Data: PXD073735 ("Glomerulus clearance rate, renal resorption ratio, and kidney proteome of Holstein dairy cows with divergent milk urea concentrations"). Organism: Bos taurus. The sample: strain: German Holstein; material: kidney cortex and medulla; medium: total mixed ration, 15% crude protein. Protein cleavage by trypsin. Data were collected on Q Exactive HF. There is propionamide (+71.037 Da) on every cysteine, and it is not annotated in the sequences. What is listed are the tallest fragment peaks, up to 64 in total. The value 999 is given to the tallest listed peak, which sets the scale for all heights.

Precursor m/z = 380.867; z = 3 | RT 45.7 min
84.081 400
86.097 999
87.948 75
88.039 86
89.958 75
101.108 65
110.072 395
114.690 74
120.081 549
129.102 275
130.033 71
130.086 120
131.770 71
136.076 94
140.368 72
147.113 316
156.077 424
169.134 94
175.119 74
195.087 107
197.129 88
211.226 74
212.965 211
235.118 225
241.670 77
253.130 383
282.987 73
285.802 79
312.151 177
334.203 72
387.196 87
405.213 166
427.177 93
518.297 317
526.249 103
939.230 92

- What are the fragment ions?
  156.077,y1 +H
253.130,y2 +P
427.177,y3 +C
526.249,y4 +V
312.151,y5 2+ +P
405.213,b3 +KFE
518.297,b4 +I
235.118,y2-H2O
101.108,a1
169.134,internal-PV-CO
197.129,internal-PV
84.081,imm K-NH3
86.097,imm L/I
110.072,imm H
120.081,imm F

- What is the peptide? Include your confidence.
  KFEIPVCPH - 99%

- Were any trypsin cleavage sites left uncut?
  The count is 1, after K1.

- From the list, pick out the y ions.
  y1, y2, y3, y4 and y5.

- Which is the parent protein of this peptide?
  Mitochondrial enolase superfamily member 1 (ENOSF1, Q2KIA9), residues 347 to 355.